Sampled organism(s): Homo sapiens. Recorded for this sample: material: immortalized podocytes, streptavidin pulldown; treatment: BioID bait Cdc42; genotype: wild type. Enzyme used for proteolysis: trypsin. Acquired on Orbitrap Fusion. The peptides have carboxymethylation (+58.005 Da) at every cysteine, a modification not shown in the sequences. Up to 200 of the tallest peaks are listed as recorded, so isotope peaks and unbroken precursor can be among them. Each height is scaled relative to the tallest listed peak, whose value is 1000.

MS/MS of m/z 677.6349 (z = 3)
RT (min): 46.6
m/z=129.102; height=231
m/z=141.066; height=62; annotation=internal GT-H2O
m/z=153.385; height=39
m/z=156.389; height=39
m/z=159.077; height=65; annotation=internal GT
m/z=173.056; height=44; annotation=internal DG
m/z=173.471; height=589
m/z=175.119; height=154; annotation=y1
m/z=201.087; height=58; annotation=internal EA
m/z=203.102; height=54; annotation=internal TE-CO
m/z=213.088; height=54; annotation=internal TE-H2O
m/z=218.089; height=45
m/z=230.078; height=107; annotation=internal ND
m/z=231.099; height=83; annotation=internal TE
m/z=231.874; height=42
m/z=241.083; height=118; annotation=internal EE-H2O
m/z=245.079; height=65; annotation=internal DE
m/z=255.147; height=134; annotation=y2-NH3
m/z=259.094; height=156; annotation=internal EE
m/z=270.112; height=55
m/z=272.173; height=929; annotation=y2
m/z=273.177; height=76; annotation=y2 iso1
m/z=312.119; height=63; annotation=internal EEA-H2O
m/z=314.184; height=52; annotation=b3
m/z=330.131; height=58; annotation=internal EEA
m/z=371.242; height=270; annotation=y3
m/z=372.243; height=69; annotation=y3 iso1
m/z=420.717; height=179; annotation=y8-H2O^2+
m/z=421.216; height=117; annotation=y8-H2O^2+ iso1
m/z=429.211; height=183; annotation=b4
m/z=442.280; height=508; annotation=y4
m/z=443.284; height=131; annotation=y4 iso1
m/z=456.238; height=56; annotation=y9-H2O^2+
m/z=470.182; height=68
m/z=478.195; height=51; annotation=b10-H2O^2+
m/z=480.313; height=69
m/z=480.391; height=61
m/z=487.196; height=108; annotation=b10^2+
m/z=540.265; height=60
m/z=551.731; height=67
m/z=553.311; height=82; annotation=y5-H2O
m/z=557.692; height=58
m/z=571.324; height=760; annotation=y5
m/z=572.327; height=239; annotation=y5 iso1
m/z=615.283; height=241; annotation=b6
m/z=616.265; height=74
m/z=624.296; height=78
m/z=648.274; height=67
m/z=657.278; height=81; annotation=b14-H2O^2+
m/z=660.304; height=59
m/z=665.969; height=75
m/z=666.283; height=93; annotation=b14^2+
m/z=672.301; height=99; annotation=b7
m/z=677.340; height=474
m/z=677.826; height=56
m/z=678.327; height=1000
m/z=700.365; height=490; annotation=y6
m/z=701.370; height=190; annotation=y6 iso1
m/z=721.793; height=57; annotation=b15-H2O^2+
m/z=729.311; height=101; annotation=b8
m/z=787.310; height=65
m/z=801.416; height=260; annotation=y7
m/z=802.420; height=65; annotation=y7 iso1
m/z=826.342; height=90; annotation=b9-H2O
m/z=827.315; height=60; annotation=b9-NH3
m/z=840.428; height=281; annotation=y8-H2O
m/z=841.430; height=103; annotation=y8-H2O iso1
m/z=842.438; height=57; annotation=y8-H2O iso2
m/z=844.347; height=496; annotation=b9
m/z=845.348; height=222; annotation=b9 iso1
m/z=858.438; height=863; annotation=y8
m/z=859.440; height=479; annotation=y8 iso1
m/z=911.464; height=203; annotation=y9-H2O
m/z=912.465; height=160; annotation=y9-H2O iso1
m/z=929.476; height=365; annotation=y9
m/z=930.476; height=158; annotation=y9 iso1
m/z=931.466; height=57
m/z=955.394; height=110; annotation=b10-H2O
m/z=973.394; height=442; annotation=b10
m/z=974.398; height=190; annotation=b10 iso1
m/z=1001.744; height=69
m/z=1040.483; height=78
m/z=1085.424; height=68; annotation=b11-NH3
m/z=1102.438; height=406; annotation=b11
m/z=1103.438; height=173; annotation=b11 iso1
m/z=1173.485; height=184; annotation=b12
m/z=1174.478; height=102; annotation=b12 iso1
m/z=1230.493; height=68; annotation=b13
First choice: KANDGEGGDEEAGTEEAVPR
Conf.: high, 99%
Mods: none; Molecular formula: C80H127N25O37; Precursor mass error: +0.2 ppm; Bond coverage: 16 of 19; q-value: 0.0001; Species: Homo sapiens; Neutral mass: 2029.883 Da; Residues whose order the peaks leave open: K1-N3, G5-E6